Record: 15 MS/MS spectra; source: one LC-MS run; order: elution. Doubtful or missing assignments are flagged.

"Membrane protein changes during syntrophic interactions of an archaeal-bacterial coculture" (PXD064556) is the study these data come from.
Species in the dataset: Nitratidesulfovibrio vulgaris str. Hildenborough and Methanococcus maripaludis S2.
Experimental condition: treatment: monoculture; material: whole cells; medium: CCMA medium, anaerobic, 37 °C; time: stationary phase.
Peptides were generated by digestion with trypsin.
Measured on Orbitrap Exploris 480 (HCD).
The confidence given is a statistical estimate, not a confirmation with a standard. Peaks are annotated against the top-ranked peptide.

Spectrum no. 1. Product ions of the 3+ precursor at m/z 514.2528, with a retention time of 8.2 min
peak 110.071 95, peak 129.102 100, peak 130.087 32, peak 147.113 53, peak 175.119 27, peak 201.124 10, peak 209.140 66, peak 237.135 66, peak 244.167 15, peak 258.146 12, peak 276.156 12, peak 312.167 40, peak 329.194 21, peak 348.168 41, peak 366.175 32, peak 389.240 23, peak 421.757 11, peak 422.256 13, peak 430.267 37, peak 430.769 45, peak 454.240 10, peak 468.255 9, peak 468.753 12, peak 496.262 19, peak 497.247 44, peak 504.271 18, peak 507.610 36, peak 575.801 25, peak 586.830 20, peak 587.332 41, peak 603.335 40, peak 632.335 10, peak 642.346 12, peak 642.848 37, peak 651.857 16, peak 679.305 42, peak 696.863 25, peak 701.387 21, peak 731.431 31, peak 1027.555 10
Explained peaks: none made
Leading candidate: unknown
Neutral mass: 1539.737 Da
Several fragments fit a peptide of similar m/z: HVEPTDKKVDLEK (3+), giving y1+ (147.11), b2+ (237.14), y2+ (276.16), b3+ (366.18), y3+ (389.24), y5+ (603.34), b6+ (679.31), y6+ (731.43)

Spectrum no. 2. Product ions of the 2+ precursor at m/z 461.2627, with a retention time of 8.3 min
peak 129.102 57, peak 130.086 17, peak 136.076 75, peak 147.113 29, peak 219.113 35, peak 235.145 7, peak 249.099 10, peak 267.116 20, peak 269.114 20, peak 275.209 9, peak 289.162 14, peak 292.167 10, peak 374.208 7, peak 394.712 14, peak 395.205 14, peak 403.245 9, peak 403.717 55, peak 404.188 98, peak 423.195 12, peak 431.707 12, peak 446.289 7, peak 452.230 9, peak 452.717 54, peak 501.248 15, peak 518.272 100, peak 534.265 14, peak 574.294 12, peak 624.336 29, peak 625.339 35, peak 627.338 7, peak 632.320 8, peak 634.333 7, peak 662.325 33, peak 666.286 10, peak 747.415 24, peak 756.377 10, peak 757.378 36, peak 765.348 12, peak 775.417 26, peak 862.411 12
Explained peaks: none made
Leading candidate: unassigned
Neutral mass: 920.511 Da

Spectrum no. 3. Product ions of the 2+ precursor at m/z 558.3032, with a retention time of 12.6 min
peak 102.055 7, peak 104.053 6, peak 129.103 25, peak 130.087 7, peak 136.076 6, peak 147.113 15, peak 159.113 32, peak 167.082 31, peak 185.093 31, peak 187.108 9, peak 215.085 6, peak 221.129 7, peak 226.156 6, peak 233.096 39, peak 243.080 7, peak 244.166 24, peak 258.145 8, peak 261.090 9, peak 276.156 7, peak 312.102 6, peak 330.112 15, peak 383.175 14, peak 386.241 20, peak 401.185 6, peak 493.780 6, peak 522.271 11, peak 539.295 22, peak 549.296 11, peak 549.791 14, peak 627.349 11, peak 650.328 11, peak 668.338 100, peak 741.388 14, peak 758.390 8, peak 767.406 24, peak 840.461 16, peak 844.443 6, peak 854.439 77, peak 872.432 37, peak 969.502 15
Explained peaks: y1+ +K (147.11), y2+ +P (244.17), y8++ (493.78), b5+ (627.35), b6+ +M (758.39), b7+ +N (872.43), y1-H2O+ (129.10), y1-NH3+ (130.09), y2-H2O+ (226.16), a1+ (102.06), a7+ (844.44), prec-H2O++ (549.30), prec-NH3++ (549.79), imm. M (104.05)
Leading candidate: ERVLEMNPK (85%)
Calculated mass: 1114.5805 Da; Taxon: Methanococcus maripaludis; Neutral mass: 1114.592 Da

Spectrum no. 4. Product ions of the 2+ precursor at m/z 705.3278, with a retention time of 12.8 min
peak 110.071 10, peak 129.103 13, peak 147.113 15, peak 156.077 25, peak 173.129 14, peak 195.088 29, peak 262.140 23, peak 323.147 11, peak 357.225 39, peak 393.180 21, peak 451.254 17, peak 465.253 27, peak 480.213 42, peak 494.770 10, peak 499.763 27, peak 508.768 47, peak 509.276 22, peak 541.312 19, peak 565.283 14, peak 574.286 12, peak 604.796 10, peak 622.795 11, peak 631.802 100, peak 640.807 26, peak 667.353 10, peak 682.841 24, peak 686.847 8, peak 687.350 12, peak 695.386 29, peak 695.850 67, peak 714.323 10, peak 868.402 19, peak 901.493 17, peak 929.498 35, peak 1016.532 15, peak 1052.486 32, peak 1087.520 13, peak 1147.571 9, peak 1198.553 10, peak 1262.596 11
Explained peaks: none made
Leading candidate: no peptide assigned
Neutral mass: 1408.641 Da

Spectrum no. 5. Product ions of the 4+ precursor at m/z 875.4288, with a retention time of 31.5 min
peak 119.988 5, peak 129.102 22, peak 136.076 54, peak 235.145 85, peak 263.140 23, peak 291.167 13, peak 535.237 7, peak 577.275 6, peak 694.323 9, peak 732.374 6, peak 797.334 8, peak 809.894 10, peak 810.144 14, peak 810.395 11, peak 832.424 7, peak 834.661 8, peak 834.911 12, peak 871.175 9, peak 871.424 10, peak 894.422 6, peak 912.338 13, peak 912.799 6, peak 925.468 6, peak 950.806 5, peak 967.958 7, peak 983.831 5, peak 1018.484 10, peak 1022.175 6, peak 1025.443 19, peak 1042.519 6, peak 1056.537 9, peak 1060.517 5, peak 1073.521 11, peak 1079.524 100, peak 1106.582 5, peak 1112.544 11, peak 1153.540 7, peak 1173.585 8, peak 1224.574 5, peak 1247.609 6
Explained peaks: none made
Leading candidate: unidentified
Neutral mass: 3497.686 Da

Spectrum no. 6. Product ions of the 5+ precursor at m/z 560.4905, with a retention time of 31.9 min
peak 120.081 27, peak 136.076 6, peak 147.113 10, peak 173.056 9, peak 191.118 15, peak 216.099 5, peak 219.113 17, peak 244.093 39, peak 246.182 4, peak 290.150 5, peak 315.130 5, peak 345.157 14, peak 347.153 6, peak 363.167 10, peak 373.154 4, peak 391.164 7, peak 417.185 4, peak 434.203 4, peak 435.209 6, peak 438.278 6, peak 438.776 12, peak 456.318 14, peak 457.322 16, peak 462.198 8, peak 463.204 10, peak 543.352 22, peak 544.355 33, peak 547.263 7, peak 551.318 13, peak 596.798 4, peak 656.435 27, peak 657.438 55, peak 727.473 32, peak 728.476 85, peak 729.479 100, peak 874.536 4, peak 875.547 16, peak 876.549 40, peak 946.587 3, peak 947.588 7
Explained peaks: none made
Leading candidate: unassigned
Neutral mass: 2797.416 Da
Several fragments fit a peptide of similar m/z: GDAFALSPLVK (2+), giving y1+ (147.11), b2+ (173.06), b3+ (244.09), y2+ (246.18), b4+ (391.16), y4+ (456.32), b5+ (462.20), y5+ (543.35), y6+ (656.44), y7+ (727.47), y8+ (874.54)

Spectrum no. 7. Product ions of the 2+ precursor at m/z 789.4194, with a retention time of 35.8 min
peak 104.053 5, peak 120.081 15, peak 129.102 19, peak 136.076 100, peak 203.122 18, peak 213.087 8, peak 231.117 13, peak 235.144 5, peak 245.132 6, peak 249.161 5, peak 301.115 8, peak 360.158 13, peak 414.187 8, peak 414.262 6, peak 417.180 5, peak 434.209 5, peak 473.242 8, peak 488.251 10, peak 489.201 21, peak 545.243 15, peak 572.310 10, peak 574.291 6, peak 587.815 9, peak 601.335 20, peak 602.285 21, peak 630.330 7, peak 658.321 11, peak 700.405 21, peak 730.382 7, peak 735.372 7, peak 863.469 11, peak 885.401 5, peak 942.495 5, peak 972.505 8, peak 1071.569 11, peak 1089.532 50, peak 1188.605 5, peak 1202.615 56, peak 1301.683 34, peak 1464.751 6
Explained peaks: none made
Leading candidate: unassigned
Neutral mass: 1576.824 Da

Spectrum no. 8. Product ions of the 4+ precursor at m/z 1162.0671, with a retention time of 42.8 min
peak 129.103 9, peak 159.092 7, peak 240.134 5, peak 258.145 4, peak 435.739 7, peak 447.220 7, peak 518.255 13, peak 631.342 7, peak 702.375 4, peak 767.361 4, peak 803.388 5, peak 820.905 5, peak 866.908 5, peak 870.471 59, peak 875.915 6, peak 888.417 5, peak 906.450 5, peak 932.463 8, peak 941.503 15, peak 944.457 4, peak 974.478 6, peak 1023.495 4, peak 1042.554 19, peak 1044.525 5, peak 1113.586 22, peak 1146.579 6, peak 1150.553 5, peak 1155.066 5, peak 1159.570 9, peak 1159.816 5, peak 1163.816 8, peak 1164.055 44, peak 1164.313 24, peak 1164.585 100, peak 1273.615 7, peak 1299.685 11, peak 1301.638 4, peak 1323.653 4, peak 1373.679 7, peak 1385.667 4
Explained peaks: none made
Leading candidate: none found
Neutral mass: 4644.239 Da

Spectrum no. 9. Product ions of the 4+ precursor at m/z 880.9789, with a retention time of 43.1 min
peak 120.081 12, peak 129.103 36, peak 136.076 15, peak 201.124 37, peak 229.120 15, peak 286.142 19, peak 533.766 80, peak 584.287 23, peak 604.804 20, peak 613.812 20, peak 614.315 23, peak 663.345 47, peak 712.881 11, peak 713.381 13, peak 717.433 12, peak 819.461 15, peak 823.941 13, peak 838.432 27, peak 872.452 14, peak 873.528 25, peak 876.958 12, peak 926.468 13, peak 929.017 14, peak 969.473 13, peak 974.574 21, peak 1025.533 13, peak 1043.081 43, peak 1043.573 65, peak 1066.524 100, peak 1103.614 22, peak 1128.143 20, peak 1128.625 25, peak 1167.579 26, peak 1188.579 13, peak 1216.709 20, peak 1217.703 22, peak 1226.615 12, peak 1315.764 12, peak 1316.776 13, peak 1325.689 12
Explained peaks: none made
Leading candidate: not identified
Neutral mass: 3519.886 Da

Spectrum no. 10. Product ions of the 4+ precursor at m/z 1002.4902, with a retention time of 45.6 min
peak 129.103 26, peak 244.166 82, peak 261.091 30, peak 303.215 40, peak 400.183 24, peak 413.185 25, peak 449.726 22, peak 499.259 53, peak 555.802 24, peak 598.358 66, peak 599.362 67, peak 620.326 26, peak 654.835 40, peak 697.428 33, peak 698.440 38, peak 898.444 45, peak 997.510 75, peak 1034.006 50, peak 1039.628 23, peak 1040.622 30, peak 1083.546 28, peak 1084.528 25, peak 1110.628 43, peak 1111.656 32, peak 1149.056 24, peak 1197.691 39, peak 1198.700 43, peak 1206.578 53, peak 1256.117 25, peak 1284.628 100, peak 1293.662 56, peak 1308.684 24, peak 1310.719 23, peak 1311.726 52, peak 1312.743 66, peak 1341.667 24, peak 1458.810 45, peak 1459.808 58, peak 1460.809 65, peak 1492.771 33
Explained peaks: y2+ +KR (303.22), y11+ (1293.66), y18++ (1034.01), y19++ +V (1083.55), y20++ +M (1149.06), y21++ +D (1206.58), y22++ +V (1256.12), y23++ +G (1284.63), b8+ (898.44), b8++ (449.73), b9+ +V (997.51), b9++ (499.26), b10++ +L (555.80), b11++ +E (620.33), b12-H2O+ (1308.68), b12-H2O++ (654.84), b20-NH3++ (1084.53)
Leading candidate: IGHYVEAQVLESIGVDMVDESEVLTPADEVNHIDKR (90%)
Calculated mass: 4005.9630 Da; Taxon: Methanococcus maripaludis; Neutral mass: 4005.932 Da

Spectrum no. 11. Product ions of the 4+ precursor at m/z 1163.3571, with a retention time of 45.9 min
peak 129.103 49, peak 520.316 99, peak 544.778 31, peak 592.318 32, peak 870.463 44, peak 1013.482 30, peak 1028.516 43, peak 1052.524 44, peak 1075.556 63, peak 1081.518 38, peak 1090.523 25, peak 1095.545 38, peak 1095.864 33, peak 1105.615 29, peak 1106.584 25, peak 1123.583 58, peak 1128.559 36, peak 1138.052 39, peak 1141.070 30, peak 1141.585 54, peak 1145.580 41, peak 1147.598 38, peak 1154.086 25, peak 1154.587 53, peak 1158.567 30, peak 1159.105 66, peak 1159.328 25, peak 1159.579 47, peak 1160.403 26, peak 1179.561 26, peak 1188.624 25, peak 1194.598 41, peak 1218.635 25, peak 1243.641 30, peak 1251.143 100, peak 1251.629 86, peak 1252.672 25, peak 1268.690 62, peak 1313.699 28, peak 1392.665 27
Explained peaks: none made
Leading candidate: none found
Neutral mass: 4649.399 Da

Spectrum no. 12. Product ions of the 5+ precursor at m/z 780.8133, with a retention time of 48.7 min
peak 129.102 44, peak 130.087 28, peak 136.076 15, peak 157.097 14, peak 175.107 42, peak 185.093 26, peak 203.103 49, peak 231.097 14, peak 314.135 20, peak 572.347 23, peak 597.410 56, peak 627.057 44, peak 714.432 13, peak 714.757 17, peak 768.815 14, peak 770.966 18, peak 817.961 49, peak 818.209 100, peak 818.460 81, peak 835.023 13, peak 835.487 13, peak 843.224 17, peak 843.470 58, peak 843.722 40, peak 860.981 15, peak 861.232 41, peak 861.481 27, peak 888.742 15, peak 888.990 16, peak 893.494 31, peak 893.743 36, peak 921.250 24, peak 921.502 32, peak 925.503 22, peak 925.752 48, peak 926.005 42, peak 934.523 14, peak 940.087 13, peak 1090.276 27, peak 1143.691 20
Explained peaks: none made
Leading candidate: unknown
Neutral mass: 3899.030 Da

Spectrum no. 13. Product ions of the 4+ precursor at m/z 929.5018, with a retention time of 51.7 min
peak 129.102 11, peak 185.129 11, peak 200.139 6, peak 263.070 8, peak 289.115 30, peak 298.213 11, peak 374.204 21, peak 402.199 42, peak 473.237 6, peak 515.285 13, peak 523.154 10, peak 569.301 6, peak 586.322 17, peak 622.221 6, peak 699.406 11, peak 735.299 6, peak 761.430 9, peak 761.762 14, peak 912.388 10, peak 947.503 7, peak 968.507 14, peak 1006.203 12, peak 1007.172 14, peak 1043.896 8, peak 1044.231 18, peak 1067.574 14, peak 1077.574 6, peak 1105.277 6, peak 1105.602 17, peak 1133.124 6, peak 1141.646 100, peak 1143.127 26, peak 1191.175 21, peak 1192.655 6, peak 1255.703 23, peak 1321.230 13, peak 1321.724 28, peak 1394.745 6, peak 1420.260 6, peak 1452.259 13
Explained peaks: y19++ (1141.65), y19+++ (761.43), y20++ +V (1191.18), y21++ +E (1255.70), y22++ +M (1321.23), y23++ +M(+15.99) (1394.75), y24++ +D (1452.26), y24+++ (968.51), y25+++ +I (1006.20), y26+++ +L (1043.90), y27+++ +A (1067.57), y28+++ +I (1105.28), b3+ +SSN (289.12), b4+ +I (402.20), b5+ +I (515.29), b6+ +A (586.32), b7+ +L (699.41), y1-H2O+ (129.10), y19-NH3++ (1133.12), y24-CH4SO++ (1420.26), b6-NH3+ (569.30), a4+ (374.20), internal IA (185.13), internal DM(+15.99) (263.07), internal IIA (298.21), internal DM(+15.99)ME (523.15), y19+++ isotope (761.76), y26+++ isotope (1044.23), y28+++ isotope (1105.60), y22++ isotope (1321.72)
Leading candidate: SSNIIALIDM(+15.99)MEVPAVQLQEIRDKIRDQMTLK (70%) / SSNIIALIDMM(+15.99)EVPAVQLQEIRDKIRDQMTLK (20%)
Taxon: Methanococcus maripaludis; Neutral mass: 3713.978 Da

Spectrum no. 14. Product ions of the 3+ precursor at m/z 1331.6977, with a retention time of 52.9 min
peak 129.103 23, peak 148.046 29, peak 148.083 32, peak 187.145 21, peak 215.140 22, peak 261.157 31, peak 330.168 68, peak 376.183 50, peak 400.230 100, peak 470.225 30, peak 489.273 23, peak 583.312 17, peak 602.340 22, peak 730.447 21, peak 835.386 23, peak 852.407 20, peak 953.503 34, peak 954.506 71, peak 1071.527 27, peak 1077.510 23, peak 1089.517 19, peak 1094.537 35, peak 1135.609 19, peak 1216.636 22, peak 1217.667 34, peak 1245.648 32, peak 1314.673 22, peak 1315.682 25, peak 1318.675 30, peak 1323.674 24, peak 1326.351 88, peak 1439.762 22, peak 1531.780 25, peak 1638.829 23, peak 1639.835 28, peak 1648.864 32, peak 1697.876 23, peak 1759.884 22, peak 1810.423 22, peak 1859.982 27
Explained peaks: none made
Leading candidate: unidentified
Neutral mass: 3992.071 Da

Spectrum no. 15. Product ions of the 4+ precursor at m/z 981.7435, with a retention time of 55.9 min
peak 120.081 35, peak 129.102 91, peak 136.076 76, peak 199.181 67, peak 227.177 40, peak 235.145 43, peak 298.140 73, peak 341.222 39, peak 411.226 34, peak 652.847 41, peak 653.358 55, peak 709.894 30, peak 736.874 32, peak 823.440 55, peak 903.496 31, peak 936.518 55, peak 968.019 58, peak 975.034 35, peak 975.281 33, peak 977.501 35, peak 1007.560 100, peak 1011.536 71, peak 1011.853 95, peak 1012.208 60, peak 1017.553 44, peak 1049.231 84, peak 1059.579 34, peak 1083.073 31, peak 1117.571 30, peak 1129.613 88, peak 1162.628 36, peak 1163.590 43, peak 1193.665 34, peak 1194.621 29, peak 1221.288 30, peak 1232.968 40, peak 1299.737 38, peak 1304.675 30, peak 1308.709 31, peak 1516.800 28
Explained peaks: y15++ (903.50), y16++ +E (968.02), y17++ +V (1017.55), y18++ +M (1083.07), imm. Y (136.08)
Leading candidate: IADYLEYNKEYLDEMVENSIEILQDAVEKYKR (60%)
Neutral mass: 3922.945 Da